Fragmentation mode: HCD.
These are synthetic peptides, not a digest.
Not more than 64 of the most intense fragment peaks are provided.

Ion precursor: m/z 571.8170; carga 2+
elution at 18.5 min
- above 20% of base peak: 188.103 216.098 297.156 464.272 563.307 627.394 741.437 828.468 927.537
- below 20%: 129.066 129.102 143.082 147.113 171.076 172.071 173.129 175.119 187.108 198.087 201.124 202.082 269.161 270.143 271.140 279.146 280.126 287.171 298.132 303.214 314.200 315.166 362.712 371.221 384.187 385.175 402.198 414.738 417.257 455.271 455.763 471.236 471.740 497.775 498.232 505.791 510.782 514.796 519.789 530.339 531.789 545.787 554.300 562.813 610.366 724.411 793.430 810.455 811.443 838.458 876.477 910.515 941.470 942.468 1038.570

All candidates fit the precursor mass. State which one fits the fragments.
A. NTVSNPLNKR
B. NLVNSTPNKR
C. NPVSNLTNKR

The answer is A.

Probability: 99%
Fragment ions: 175.12 y1 | 303.21 y2 | 417.26 y3 | 530.34 y4 | 627.39 y5 | 314.20 y5^2 | 741.44 y6 | 371.22 y6^2 | 828.47 y7 | 414.74 y7^2 | 927.54 y8 | 464.27 y8^2 | 514.80 y9^2 | 216.10 b2 | 315.17 b3 | 402.20 b4 | 610.37 y5-NH3 | 724.41 y6-NH3 | 362.71 y6-NH3^2 | 810.46 y7-H2O | 811.44 y7-NH3 | 910.52 y8-NH3 | 455.27 y8-H2O^2 | 455.76 y8-NH3^2 | 505.79 y9-H2O^2 | 198.09 b2-H2O | 297.16 b3-H2O | 384.19 b4-H2O | 385.18 b4-NH3 | 498.23 b5-H2O | 188.10 a2 | 287.17 a3 | 562.81 prec-H2O^2 | 563.31 prec-NH3^2 | 173.13 int(TV-CO) | 187.11 int(VS) | 201.12 int(TV) | 202.08 int(SN)